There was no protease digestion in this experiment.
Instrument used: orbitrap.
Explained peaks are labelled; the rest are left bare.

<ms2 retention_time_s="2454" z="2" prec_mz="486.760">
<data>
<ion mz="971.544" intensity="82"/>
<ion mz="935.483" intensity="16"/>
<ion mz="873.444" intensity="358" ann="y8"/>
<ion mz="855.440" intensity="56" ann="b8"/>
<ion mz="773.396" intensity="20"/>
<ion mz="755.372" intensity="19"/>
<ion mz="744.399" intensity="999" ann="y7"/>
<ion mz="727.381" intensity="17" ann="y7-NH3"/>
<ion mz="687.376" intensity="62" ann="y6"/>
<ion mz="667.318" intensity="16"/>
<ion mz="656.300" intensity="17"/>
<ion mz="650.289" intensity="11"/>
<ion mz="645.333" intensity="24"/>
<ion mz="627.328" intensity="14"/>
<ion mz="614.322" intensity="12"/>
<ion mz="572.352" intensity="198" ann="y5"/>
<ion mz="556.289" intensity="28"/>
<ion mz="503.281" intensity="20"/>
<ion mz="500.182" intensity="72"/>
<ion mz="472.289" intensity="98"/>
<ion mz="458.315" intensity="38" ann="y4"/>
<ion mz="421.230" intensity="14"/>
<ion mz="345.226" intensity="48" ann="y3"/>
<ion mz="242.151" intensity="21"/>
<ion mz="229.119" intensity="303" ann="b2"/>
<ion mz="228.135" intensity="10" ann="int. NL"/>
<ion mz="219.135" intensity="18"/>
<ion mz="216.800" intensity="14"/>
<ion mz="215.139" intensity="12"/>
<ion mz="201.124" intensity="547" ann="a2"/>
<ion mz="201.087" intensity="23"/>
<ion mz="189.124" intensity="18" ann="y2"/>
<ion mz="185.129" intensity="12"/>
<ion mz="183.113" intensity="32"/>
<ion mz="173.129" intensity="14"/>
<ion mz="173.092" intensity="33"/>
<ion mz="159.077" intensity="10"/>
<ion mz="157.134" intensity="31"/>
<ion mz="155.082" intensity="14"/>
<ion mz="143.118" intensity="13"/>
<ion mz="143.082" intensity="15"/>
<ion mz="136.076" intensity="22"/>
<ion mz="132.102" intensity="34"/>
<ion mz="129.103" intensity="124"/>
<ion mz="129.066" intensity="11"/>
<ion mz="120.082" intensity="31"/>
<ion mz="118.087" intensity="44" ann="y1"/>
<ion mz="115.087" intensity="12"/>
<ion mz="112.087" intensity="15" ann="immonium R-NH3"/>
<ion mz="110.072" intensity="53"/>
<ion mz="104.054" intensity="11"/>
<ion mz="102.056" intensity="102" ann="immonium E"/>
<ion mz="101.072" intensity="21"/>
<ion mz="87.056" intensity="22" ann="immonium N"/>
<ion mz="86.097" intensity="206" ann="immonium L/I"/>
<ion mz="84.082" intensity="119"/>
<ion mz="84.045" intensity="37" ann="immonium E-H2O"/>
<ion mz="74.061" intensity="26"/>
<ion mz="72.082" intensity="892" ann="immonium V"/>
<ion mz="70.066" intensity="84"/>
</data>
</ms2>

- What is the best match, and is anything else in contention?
  VEGDNLRAV, 99%

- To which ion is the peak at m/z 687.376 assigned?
  It is y6 at m/z 687.376: the last 6 residues (DNLRAV), charge 1+.

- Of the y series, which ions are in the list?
  y1, y2, y3, y4, y5, y6, y7 and y8.

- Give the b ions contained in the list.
  b2 and b8.